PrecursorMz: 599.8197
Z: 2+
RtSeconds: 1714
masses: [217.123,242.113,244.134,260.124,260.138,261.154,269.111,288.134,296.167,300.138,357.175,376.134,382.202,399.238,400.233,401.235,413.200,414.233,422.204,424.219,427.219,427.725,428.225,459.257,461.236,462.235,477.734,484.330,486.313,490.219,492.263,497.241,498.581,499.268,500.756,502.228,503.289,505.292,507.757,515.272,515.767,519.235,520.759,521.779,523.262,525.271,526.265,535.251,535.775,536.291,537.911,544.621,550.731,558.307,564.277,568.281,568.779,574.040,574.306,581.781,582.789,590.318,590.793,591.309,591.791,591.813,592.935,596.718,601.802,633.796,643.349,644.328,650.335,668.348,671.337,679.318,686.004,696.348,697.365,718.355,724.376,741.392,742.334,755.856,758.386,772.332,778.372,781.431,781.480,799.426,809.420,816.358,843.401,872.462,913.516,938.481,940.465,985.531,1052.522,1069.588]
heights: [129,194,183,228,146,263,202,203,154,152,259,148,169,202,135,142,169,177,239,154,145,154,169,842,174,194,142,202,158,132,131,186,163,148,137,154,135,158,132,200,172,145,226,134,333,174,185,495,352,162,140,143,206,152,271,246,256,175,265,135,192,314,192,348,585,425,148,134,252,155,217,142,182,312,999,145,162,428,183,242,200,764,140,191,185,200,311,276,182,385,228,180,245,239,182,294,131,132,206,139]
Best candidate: RTFYQIENK - 0.90
Calculated mass: 1197.6142 Da
Matched intensity: 14%
Backbone bonds with an ion: 5 of 8
From protein: Nitroreductase (CE91St7_18870, A0A076IM69)
Location: 13-21
Organism: Phocaeicola dorei
Marked peaks: 261.154 = y2; 503.289 = y4; 568.281 = b4; 696.348 = b5; 809.420 = b6; 938.481 = b7; 1052.522 = b8; 462.235 = y7-18(2+); 679.318 = b5-17; 461.236 = b7-17(2+); 591.309 = prec-17(2+); 591.813 = prec-17(2+) iso1

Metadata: This sample is of Phocaeicola dorei CL02T00C15 origin. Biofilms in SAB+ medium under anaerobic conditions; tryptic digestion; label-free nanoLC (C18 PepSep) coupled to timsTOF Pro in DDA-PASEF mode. The sample: strain: CL02T00C15; medium: SAB+ broth. The peptides result from digestion with trypsin. Instrument = timsTOF Pro.